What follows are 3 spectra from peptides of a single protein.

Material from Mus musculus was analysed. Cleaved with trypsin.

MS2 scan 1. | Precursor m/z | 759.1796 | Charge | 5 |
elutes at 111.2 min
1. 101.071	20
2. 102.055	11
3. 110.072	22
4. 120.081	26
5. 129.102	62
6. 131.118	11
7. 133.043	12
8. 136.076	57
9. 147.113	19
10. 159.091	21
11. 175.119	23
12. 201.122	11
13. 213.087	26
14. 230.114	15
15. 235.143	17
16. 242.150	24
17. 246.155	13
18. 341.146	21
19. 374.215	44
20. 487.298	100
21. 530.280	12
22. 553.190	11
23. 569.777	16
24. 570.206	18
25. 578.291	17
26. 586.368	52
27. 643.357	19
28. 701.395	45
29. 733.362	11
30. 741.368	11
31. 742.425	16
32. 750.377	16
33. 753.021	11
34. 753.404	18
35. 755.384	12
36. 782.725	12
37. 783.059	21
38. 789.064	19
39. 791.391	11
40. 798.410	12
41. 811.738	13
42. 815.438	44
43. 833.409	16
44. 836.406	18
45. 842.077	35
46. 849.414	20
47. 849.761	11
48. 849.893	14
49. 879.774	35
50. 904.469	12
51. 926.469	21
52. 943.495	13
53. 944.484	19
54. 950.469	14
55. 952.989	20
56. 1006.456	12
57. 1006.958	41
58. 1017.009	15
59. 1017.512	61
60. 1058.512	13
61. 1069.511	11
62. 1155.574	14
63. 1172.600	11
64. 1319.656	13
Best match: KC[Carbamidomethyl]QILVSDIDYKHPLHEWTC[Carbamidomethyl]LPDQNDVIQAR
Certainty: very strong
What each peak is: {"y1": 175.12, "y2": 246.16, "y3": 374.22, "y4": 487.30, "y5": 586.37, "y6": 701.40, "y7": 815.44, "y8": 943.50, "y9": 1058.51, "y10": 1155.57, "y10²⁺": 578.29, "b4": 530.28, "b5": 643.36, "b6": 742.43, "b8": 944.48, "b10": 1172.60, "b20³⁺": 842.08, "b21³⁺": 879.77, "b23³⁺": 950.47, "b26³⁺": 1069.51, "y7-NH3": 798.41, "y10-NH3²⁺": 569.78, "y14-H2O²⁺": 849.41, "y14-NH3²⁺": 849.89, "b8-H2O": 926.47, "internal PD": 213.09, "internal QI": 242.15, "internal PDQ": 341.15, "immonium Q": 101.07, "immonium E": 102.06, "immonium H": 110.07, "immonium C(cam)": 133.04, "immonium Y": 136.08, "immonium W": 159.09}

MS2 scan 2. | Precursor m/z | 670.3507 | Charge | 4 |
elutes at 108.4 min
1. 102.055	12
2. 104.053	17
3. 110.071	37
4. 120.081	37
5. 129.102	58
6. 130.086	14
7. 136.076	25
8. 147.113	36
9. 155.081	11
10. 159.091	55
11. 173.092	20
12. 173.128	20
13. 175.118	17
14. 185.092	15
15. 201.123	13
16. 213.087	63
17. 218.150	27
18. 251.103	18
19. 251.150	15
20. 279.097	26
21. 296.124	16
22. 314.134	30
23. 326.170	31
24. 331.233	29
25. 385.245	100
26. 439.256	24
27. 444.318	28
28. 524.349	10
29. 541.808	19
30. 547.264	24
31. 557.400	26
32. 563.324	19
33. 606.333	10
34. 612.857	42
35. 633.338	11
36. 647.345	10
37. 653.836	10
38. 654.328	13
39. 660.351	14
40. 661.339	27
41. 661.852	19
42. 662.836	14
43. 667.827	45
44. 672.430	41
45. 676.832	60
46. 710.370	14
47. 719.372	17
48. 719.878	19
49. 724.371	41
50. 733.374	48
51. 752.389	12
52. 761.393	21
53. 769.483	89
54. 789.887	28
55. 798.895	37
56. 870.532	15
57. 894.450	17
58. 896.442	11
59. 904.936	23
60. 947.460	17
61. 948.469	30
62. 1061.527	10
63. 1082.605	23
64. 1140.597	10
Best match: EAWDKDKTQIHIMPDTPDIILAK
Certainty: very strong
What each peak is: {"y1": 147.11, "y2": 218.15, "y3": 331.23, "y4": 444.32, "y5": 557.40, "y6": 672.43, "y7": 769.48, "y7²⁺": 385.25, "y8": 870.53, "y10": 1082.61, "y10²⁺": 541.81, "b11²⁺": 676.83, "b12²⁺": 733.37, "b13²⁺": 798.90, "b15²⁺": 904.94, "y1-H2O": 129.10, "y1-NH3": 130.09, "y2-NH3": 201.12, "b11-H2O²⁺": 667.83, "b12-H2O²⁺": 724.37, "b13-H2O²⁺": 789.89, "a1": 102.06, "a2": 173.09, "internal PD-CO": 185.09, "internal PD": 213.09, "internal IH": 251.15, "internal PDT-H2O": 296.12, "internal PDT": 314.13, "internal PDI": 326.17, "internal PDII": 439.26, "immonium M": 104.05, "immonium H": 110.07, "immonium W": 159.09}

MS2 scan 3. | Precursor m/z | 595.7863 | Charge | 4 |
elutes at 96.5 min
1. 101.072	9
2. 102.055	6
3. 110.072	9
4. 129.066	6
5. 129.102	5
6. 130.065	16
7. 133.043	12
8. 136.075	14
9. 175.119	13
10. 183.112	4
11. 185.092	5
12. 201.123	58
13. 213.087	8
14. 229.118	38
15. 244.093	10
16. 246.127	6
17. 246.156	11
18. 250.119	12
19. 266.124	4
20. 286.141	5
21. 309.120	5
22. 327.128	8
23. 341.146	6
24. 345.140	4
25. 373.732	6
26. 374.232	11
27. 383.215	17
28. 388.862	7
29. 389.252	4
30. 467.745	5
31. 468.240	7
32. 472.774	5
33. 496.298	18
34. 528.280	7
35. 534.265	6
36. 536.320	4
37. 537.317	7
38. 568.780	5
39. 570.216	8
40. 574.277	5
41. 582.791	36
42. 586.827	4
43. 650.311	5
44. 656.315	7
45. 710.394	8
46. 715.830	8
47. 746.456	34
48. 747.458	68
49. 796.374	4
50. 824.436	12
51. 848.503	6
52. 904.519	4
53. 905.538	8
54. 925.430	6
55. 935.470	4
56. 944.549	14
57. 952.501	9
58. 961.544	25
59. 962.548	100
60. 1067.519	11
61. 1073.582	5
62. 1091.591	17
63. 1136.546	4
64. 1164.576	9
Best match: NYLHQWTC[Carbamidomethyl]LPDQNDVIHAR
Certainty: very strong
What each peak is: {"y1": 175.12, "y2": 246.16, "y3": 383.22, "y4": 496.30, "y6": 710.39, "y7": 824.44, "y8": 952.50, "y9": 1067.52, "y9²⁺": 534.27, "y10": 1164.58, "y10²⁺": 582.79, "y10³⁺": 388.86, "b5": 656.32, "y8-NH3": 935.47, "y8-H2O²⁺": 467.75, "y8-NH3²⁺": 468.24, "y10-NH3²⁺": 574.28, "b7-H2O": 925.43, "a2": 250.12, "internal PDQ": 341.15, "internal PDQND": 570.22, "immonium Q": 101.07, "immonium H": 110.07, "immonium C(cam)": 133.04, "immonium Y": 136.08}
Probable second peptide in the scan: VEGGTPLFTLR (2+), giving b2 229.12, b3 286.14, y3 389.25, y4 536.32, y6 746.46, y8 904.52, y9 961.54

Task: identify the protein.
Nebulin (Neb, A0A571BF58).